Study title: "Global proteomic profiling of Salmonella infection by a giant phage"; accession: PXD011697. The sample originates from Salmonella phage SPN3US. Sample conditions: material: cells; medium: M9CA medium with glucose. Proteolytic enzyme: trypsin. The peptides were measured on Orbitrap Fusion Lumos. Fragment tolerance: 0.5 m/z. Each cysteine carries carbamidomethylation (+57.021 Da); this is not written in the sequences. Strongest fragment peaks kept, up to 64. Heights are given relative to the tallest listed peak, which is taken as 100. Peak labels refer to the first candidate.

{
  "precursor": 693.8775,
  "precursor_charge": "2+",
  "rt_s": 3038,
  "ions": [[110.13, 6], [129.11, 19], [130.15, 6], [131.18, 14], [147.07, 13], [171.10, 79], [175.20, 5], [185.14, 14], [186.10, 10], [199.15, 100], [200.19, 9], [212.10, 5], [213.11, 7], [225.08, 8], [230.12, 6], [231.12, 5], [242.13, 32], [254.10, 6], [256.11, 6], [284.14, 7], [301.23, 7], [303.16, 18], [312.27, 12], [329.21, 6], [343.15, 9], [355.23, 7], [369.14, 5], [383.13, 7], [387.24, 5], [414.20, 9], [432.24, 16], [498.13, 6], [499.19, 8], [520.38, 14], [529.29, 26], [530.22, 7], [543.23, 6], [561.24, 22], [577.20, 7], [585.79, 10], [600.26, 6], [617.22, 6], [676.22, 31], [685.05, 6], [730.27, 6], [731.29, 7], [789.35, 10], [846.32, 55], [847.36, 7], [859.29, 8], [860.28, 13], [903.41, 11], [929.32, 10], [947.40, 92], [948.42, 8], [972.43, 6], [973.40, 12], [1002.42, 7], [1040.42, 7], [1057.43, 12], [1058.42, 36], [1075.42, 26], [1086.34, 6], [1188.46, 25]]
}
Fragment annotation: 147.07 [y1+ +K]; 303.16 [y3+ +GV]; 432.24 [y4+ +E]; 561.24 [y5+ +E]; 676.22 [y6+ +D]; 789.35 [y7+ +I]; 846.32 [y8+ +G]; 947.40 [y9+ +T]; 1075.42 [y10+ +Q]; 1188.46 [y11+ +I]; 199.15 [b2+ +VV]; 312.27 [b3+ +I]; 129.11 [y1-H2O+]; 414.20 [y4-H2O+]; 543.23 [y5-H2O+]; 929.32 [y9-H2O+]; 1057.43 [y10-H2O+]; 1058.42 [y10-NH3+]; 529.29 [y10-H2O++]; 585.79 [y11-H2O++]; 171.10 [a2+]; 284.14 [a3+]; 685.05 [parent-H2O++]; 847.36 [y8+ M+1]; 948.42 [y9+ M+1]
Match: VVIQTGIDEEGVK
Probability correct: 0.99
Next best: none
Precursor error: +0.2 ppm | Matched intensity: 67% | Backbone bonds with an ion: 10 of 12 | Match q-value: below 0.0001 | Measured neutral mass: 1385.740 Da | Order not shown by the fragments: G11-V12